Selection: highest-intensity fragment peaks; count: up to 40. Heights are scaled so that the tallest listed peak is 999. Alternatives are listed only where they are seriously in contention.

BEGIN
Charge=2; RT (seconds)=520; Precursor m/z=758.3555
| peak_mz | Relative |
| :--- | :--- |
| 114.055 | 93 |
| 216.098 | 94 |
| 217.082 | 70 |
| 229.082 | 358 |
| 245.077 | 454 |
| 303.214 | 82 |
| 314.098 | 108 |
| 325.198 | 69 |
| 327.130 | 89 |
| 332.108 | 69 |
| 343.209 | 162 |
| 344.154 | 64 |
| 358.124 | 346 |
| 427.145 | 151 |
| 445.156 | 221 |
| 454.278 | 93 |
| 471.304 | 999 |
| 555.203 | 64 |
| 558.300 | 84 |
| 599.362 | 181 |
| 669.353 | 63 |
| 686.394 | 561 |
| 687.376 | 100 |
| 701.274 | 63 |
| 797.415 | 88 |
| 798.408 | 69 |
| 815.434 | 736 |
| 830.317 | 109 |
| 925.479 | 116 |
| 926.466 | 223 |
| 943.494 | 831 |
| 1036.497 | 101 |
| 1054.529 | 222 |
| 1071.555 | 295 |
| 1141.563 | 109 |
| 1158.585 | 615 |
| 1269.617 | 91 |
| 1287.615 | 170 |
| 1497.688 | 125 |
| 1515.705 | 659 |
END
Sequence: [Acetyl]-ADESQQESQPARK [firm, 99%]
Chemical formula: C60H98N20O26
Calculated mass: 1514.6961 Da
Error: +0.2 ppm
Share of listed intensity explained: 89%
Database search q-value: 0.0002
Source protein: Uncharacterized protein LOC100577682 (100577682, A0A7M7GA32)
Residues: 2-14
Species: Apis mellifera
Observed mass: 1514.696 Da
Peak labels:
| m/z | ion |
|---|---|
| 471.304 | y4 |
| 943.494 | y8 |
| 815.434 | y7 |
| 1515.705 | prec |
| 1158.585 | y10 |
| 686.394 | y6 |
| 245.077 | DE internal |
| 229.082 | b2 |
| 358.124 | b3 |
| 1071.555 | y9 |
| 926.466 | y8-NH3 |
| 1054.529 | y9-NH3 |
| 445.156 | b4 |
| 599.362 | y5 |
| 427.145 | b4-H2O |
| 925.479 | y8-H2O |
| 830.317 | b7 |
| 1141.563 | y10-NH3 |
| 314.098 | DES-H2O internal |
| 216.098 | SQ internal |
| 454.278 | y4-NH3 |
| 114.055 | b1 |
| 1269.617 | y11-H2O |
| 303.214 | y2 |
| 217.082 | ES internal |
| 798.408 | y7-NH3 |
| 325.198 | PAR internal |
| 332.108 | DES internal |
| 555.203 | b5-H2O |
| 344.154 | SQQ internal |
| 701.274 | b6 |

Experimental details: Sampled organism(s): Apis mellifera. enzyme=trypsin. Instrument = Q Exactive.